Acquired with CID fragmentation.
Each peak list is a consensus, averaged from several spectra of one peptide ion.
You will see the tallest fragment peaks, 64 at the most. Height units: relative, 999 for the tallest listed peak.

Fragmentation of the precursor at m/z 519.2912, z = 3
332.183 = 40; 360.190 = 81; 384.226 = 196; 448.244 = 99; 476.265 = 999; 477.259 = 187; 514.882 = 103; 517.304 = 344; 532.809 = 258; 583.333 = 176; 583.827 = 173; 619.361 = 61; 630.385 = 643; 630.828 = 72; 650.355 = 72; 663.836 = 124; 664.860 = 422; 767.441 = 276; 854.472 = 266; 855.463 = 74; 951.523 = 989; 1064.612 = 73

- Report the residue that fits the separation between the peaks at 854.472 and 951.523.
  The match is proline (P): gap 97.051, residue mass 97.053.

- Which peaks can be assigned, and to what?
  y(7)(2+) 384.226
y(9)(2+) 476.265
y(5) 517.304
y(10)(2+) 532.809
y(11)(2+) 583.333
y(11)(2+) isotope 583.827
y(6) 630.385
y(12)(2+) 664.860
y(7) 767.441
y(8) 854.472
y(8) isotope 855.463
y(9) 951.523
y(10) 1064.612

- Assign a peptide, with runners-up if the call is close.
  1. GGIYTLPSHLSALAR (confidence 99%)

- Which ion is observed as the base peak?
  m/z 476.265 is assigned as y(9)(2+), that is, the last 9 residues (PSHLSALAR), charge 2+.

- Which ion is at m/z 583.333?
  It is y(11)(2+) at m/z 583.333: the last 11 residues (TLPSHLSALAR), charge 2+.